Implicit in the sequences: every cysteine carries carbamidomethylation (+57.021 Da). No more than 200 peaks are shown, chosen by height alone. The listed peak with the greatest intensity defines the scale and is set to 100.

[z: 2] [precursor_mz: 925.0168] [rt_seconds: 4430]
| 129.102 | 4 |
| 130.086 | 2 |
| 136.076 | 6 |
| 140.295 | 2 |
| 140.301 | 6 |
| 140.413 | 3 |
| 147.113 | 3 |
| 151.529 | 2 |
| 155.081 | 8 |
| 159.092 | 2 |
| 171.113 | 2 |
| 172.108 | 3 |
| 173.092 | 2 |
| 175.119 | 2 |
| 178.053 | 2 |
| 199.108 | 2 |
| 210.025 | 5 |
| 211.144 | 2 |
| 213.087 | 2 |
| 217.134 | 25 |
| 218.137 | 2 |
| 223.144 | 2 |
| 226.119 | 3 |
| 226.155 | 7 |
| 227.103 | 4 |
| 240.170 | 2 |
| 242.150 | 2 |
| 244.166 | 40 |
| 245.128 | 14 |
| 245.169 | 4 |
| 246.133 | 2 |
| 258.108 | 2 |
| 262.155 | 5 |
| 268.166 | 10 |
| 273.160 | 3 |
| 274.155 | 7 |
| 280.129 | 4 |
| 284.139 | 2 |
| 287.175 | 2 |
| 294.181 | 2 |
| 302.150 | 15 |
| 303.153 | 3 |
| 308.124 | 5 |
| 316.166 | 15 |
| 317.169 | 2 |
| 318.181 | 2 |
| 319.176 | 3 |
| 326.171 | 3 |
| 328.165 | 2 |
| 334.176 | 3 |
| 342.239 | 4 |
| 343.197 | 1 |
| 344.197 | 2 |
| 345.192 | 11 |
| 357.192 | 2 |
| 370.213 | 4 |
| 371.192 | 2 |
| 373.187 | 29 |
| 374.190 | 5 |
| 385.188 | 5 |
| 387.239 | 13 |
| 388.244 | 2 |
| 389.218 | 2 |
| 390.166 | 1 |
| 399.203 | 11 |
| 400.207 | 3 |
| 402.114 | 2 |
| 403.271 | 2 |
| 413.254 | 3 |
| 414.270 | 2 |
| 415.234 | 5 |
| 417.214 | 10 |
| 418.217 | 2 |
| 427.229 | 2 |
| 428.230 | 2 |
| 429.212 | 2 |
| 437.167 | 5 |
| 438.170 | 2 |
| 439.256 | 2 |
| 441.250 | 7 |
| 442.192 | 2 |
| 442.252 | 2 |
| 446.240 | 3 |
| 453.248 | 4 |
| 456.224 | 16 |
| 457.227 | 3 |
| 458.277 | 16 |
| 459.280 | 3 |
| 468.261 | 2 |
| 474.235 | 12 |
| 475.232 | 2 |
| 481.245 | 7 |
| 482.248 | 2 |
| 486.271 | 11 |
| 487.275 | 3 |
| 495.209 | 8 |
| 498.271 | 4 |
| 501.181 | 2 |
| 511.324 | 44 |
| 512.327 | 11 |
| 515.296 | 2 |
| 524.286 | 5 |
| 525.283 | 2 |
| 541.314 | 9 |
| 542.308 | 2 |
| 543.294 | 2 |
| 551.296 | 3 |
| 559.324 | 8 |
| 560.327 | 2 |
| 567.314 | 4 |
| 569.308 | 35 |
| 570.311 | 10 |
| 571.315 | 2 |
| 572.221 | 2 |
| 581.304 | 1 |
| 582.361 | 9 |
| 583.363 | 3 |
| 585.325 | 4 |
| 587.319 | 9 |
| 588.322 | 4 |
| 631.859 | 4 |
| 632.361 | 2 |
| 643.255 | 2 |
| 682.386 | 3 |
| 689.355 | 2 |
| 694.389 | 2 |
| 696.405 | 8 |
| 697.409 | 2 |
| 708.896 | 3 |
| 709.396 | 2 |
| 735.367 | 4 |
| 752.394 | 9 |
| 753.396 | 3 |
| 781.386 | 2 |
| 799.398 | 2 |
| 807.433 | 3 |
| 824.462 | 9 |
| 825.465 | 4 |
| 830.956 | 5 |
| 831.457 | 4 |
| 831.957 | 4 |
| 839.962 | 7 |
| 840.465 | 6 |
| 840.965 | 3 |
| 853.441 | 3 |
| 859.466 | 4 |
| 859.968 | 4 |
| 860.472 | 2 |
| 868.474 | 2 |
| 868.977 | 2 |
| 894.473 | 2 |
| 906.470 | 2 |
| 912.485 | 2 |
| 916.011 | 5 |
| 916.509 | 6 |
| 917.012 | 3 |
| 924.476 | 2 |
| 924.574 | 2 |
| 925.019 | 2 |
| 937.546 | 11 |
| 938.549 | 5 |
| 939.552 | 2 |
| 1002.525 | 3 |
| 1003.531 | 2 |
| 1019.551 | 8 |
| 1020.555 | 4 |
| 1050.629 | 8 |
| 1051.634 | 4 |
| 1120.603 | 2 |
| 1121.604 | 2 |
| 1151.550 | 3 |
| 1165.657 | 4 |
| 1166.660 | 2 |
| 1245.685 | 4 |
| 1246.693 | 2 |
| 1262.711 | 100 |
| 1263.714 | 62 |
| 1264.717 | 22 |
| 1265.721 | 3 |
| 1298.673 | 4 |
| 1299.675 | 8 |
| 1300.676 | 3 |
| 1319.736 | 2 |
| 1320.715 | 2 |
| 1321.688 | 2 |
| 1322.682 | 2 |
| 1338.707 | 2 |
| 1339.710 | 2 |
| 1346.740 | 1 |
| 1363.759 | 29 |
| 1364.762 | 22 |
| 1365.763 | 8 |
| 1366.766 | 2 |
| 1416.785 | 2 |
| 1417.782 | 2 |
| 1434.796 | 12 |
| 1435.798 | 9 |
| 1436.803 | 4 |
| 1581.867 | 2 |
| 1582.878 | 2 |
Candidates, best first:
#1 IGPFATPDIIQNAPGLPK (confidence 0.99)
Modifications: none
Molecular formula: C86H137N21O24
Precursor mass error: +2.4 ppm
Cleavages seen: 16 of 17
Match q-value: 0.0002
Source protein: Acetyl-coenzyme A synthetase (PLOB_00004137, A0ABN8QA23)
Protein's organism: Porites lobata
Measured neutral mass: 1848.019 Da
Residues whose order the peaks leave open: G15-L16
Identified fragments:
1262.711 y(12)
1263.714 y(12) M+1
511.324 y(5)
244.166 y(2)
569.308 b(6)-18
373.187 int(GPFA)
1363.759 y(13)
217.134 int(PF-28)
1264.717 y(12) M+2
1364.762 y(13) M+1
458.277 a(5)
302.150 int(GPF)
316.166 int(PFA)
245.128 int(PF)
387.239 a(4)
1434.796 y(14)
512.327 y(5) M+1
937.546 y(9)
486.271 b(5)
417.214 int(PFAT)
570.311 b(6)-18 M+1
268.166 b(3)
824.462 y(8)
587.319 b(6)
582.361 y(6)
1435.798 y(14) M+1
559.324 a(6)
1050.629 y(10)
696.405 y(7)
1365.763 y(13) M+2
155.081 int(GP)
839.962 y(16)^2
226.155 y(2)-18
916.509 precursor-18^2 M+1
840.465 y(16)^2 M+1
916.011 precursor-18^2
374.190 int(GPFA) M+1
830.956 y(16)-18^2
415.234 b(4)
938.549 y(9) M+1
831.457 y(16)-18^2 M+1
245.169 y(2) M+1
1436.803 y(14) M+2
859.466 y(17)-18^2
567.314 int(PDIIQ)
129.102 y(1)-18
1165.657 y(11)
588.322 b(6) M+1
859.968 y(17)-18^2 M+1
1245.685 y(12)-17
825.465 y(8) M+1
631.859 y(12)^2
1051.634 y(10) M+1
831.957 y(16)-18^2 M+2
326.171 int(PDI)
917.012 precursor-18^2 M+2
807.433 y(8)-17
1265.721 y(12) M+3
147.113 y(1)
459.280 a(5) M+1
682.386 y(13)^2
840.965 y(16)^2 M+2
708.896 y(14)-18^2
487.275 b(5) M+1
226.119 int(APG)
303.153 int(GPF) M+1
583.363 y(6) M+1
1338.707 b(13)
218.137 int(PF-28) M+1
860.472 y(17)-18^2 M+2
213.087 int(PD)
439.256 int(PDII)
388.244 a(4) M+1
1581.867 y(15)
240.170 a(3)
242.150 int(IQ)
868.474 y(17)^2
1582.878 y(15) M+1
418.217 int(PFAT) M+1
1321.688 b(13)-17
912.485 b(9)
868.977 y(17)^2 M+1
1416.785 y(14)-18
697.409 y(7) M+1
246.133 int(PF) M+1
468.261 b(5)-18
632.361 y(12)^2 M+1
560.327 a(6) M+1
173.092 int(AT)
571.315 b(6)-18 M+2
1339.710 b(13) M+1
211.144 int(LP)
317.169 int(PFA) M+1
171.113 b(2)
1246.693 y(12)-17 M+1
894.473 b(9)-18
925.019 precursor^2
199.108 int(TP)
1166.660 y(11) M+1
1366.766 y(13) M+3
1417.782 y(14)-18 M+1
130.086 y(1)-17
709.396 y(14)-18^2 M+1
799.398 b(8)
1322.682 b(13)-17 M+1
427.229 int(IQNA)
414.270 y(4)
781.386 b(8)-18
939.552 y(9) M+2
1346.740 y(13)-17

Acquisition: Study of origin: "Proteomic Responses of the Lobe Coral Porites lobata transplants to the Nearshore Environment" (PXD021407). Organism: Porites lobata. Protein digestion was performed with trypsin. MS/MS on Q Exactive, fragmentation by HCD.